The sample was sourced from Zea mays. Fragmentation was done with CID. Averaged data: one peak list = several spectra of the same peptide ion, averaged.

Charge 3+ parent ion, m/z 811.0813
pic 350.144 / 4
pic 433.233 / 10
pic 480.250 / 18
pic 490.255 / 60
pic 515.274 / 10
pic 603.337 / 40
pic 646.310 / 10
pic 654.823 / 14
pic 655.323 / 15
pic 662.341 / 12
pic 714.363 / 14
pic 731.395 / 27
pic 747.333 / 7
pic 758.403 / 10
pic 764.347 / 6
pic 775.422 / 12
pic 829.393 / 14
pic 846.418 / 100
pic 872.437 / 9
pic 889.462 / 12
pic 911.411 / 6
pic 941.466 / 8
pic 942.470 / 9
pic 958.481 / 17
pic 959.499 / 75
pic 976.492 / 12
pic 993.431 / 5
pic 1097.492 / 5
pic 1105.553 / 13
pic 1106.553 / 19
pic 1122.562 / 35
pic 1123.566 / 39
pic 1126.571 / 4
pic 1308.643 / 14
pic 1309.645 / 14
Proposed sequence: LVSNTFLNSFWYLDQLGQSAK (very strong)
Modified residues: none | Elemental formula: C113H167N27O33 | Calculated monoisotopic mass: 2430.2220 Da
Peak labels:
846.42,y8
959.50,y9
490.26,y5
603.34,y6
1123.57,b10
1122.56,y10
731.40,y7
480.25,y9++
958.48,b9-H2O
655.32,y11++ isotope
714.36,y7-NH3
654.82,y11++
1309.65,b11
1308.64,y11
829.39,y8-NH3
1105.55,b10-H2O
775.42,b7
662.34,b6
976.49,b9
889.46,b8
646.31,y11-NH3++
758.40,b7-NH3
515.27,b5
433.23,y4
872.44,b8-NH3
942.47,y9-NH3
350.14,internal WY